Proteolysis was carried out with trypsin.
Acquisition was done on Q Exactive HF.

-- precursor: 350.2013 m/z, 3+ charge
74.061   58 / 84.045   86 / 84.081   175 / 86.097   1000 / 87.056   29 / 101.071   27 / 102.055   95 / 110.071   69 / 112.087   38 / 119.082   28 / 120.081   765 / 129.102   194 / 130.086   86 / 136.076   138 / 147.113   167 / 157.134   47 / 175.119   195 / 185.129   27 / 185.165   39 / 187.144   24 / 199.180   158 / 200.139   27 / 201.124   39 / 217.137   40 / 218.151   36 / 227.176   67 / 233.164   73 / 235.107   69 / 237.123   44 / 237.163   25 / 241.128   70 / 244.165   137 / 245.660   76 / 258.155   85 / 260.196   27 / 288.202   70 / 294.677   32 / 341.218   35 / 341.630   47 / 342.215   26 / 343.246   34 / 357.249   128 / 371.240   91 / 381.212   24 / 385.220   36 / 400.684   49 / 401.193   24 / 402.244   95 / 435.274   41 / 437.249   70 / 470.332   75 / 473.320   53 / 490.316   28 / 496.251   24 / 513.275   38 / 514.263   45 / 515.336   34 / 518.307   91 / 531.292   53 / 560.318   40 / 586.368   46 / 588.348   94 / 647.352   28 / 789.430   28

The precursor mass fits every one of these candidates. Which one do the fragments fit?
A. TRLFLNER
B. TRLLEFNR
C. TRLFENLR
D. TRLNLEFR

The answer is C.

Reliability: 99%
Ion assignments:
175.119 y1
288.202 y2
402.244 y3
531.292 y4
258.155 b2
371.240 b3
518.307 b4
647.352 b5
385.220 y3-NH3
513.275 y4-H2O
514.263 y4-NH3
241.128 b2-NH3
74.061 a1
343.246 a3
490.316 a4
84.045 immonium E-H2O
86.097 immonium L/I
87.056 immonium N
102.055 immonium E
112.087 immonium R-NH3
120.081 immonium F